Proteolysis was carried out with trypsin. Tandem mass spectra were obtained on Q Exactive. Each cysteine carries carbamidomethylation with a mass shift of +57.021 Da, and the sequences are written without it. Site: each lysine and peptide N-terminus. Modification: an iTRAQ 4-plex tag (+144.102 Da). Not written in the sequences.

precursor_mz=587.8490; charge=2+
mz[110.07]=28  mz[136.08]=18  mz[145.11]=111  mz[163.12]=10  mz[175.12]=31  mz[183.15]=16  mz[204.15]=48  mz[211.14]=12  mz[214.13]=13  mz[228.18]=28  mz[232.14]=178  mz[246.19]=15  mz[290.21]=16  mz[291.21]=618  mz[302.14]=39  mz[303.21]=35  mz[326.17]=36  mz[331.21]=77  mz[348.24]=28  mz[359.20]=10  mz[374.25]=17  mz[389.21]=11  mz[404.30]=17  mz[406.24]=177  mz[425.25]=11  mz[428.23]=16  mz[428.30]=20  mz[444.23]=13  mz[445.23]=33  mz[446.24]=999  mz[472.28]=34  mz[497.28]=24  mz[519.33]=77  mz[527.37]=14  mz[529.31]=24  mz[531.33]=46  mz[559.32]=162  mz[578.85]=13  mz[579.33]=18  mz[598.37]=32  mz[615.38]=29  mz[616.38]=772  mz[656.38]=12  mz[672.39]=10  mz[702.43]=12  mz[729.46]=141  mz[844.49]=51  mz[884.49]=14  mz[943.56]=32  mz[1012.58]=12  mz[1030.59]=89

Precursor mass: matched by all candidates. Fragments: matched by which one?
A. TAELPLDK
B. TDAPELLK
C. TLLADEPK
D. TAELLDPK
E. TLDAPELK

Answer: A (TAELPLDK). Matches among the b and y ions: 9 for A, 3 for B, 2 for C, 6 for D and 3 for E.

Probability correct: 0.99
Marked peaks:
* 291.21 = y1 +K
* 406.24 = y2 +D
* 519.33 = y3 +L
* 616.38 = y4 +P
* 729.46 = y5 +L
* 446.24 = b3 +TAE
* 559.32 = b4 +L
* 656.38 = b5 +P
* 884.49 = b7 +LD
* 389.21 = y2-17
* 598.37 = y4-18
* 428.23 = b3-18
* 531.33 = a4
* 578.85 = p-18^2+
* 579.33 = p-17^2+
* 183.15 = LP-28 internal
* 211.14 = LP internal
* 326.17 = PLD internal
* 145.11 = intact tag